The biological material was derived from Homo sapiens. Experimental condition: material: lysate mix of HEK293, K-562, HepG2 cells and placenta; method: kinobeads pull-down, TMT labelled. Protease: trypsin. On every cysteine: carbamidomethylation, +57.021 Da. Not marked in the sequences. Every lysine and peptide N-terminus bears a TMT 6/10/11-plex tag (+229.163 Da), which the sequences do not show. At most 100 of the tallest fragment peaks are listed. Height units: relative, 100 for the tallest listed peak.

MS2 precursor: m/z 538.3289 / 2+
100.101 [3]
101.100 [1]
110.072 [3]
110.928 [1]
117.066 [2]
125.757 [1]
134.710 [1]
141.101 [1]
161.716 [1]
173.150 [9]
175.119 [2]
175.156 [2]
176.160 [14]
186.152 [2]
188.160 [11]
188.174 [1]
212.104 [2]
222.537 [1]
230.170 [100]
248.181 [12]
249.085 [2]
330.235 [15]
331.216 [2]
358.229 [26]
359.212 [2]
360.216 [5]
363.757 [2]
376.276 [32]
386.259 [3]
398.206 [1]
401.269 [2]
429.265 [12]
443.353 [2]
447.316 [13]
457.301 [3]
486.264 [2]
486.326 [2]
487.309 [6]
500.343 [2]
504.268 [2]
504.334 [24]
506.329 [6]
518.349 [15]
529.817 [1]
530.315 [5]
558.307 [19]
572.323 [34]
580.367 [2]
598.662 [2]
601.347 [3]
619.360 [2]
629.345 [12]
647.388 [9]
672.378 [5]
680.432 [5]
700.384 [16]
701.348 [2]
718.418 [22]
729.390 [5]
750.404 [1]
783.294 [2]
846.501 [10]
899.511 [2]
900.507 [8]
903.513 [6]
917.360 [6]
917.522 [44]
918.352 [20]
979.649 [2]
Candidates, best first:
1. AGAEAAK	probable
Formula: C41[13C]8H84N10[15N]2O14
Precursor mass error: -0.6 ppm
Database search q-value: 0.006
Neutral mass: 1074.643 Da
Ion assignments: 230.170: cleaved tag | 376.276: y(1) | 358.229: b(2) | 718.418: y(5) | 558.307: b(4) | 700.384: b(6) | 518.349: y(3) | 330.235: a(2) | 447.316: y(2) | 629.345: b(5) | 429.265: b(3) | 647.388: y(4) | 530.315: a(4) | 601.347: a(5) | 401.269: a(3) | 529.817: precursor-NH3²⁺